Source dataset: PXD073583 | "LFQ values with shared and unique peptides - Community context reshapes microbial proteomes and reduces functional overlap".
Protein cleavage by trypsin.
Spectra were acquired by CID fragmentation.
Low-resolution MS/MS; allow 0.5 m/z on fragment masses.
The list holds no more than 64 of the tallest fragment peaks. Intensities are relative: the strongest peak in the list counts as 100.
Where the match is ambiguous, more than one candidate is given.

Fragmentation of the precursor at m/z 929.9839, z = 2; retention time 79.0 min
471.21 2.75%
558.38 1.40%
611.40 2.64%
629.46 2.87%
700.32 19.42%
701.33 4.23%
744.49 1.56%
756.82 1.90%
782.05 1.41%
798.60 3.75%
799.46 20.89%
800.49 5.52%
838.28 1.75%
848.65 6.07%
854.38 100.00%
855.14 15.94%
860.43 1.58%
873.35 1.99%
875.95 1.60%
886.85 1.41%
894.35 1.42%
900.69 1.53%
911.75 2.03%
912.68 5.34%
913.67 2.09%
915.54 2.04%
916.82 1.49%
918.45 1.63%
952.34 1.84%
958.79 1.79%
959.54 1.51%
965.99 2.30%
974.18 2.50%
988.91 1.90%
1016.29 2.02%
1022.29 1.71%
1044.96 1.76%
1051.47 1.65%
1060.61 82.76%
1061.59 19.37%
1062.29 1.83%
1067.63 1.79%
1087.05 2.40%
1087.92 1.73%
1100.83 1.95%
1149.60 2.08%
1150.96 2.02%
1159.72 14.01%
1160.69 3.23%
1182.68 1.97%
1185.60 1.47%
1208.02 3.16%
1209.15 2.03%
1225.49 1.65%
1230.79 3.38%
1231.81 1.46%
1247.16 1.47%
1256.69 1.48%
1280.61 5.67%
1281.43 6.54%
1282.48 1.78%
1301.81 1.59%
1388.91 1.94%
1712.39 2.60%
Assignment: [-17.0265]-QPYVSAAVPQEIFDAIK
Reliability: 90%
PTMs: cyclisation to pyroglutamate on the N-terminus
Formula: C87H131N19O26
Theoretical neutral mass: 1857.9513 Da
Precursor error: +1.1 ppm
Backbone bonds with an ion: 4 of 16
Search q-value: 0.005
Source protein: Polyribonucleotide nucleotidyltransferase (pnp, A0A1M6CEG3)
Protein positions: 229-245
Observed mass: 1857.953 Da
Peak annotations: 1060.61 [y(9)] | 1159.72 [y(10) +V] | 1230.79 [y(11) +A] | 471.21 [b(4)] | 629.46 [b(6) +SA] | 700.32 [b(7) +A] | 799.46 [b(8) +V] | 611.40 [b(6)-H2O] | 701.33 [b(7) iso1] | 800.49 [b(8) iso1] | 1061.59 [y(9) iso1] | 1160.69 [y(10) iso1] | 1231.81 [y(11) iso1]